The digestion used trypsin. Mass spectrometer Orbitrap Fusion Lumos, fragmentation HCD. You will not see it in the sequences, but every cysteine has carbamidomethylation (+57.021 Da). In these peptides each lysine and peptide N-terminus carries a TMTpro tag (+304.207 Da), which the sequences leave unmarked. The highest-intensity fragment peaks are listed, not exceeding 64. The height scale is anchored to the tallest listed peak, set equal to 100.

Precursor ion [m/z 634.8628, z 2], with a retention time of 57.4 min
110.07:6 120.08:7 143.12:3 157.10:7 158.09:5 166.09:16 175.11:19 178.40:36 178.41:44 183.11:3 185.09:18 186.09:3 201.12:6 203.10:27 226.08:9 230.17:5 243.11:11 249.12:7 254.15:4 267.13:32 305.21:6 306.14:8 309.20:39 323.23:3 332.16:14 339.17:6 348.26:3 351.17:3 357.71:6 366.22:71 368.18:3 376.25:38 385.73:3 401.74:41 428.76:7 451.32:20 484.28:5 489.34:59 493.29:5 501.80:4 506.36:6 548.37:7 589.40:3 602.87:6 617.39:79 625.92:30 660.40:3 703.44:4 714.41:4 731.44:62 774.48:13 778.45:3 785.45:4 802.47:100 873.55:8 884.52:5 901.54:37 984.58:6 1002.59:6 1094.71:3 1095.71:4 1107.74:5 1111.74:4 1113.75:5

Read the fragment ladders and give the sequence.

Precursor at m/z 634.8628 and 2+, hence neutral mass 1267.711 Da.

Here is the y series, read from the C-terminus and starting from water plus a proton (19.018):
y1 166.09: +147.07 = F
y2 267.13: +101.04 = T
y3 368.18: +101.05 = T
Remaining mass between the last y ion and MH+: 900.54 = an unresolved gap

We read the b series from the N-terminus, starting from a proton (1.007):
b1 376.25: +375.24 = A with the terminal +304.21
b2 489.34: +113.09 = L/I
b3 617.39: +128.05 = Q
b4 731.44: +114.05 = N
b5 802.47: +71.03 = A
b6 901.54: +99.07 = V
b7 1002.59: +101.05 = T
Whole peptide (MH+, less water) minus the last b ion: 248.12 = a mass that would fit F + T

The matching sequence is ALQNAVTTF, which has a calculated mass of 1267.710 Da. The mass differences alone cannot distinguish L from I.

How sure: confident, 99%
Annotated peaks:
m/z 120.08: imm(F)
m/z 158.09: int NA-CO
m/z 166.09: y(1)+
m/z 175.11: int TT-CO
m/z 183.11: int VT-H2O
m/z 185.09: int TT-H2O
m/z 186.09: int NA
m/z 201.12: int VT
m/z 203.10: int TT
m/z 243.11: int QN
m/z 249.12: y(2)-H2O+
m/z 267.13: y(2)+
m/z 305.21: tag ion
m/z 348.26: a(1)+
m/z 368.18: y(3)+
m/z 376.25: b(1)+
m/z 489.34: b(2)+
m/z 589.40: a(3)+
m/z 617.39: b(3)+
m/z 703.44: a(4)+
m/z 714.41: b(4)-NH3+
m/z 731.44: b(4)+
m/z 774.48: a(5)+
m/z 785.45: b(5)-NH3+
m/z 802.47: b(5)+
m/z 873.55: a(6)+
m/z 884.52: b(6)-NH3+
m/z 901.54: b(6)+
m/z 984.58: b(7)-H2O+
m/z 1002.59: b(7)+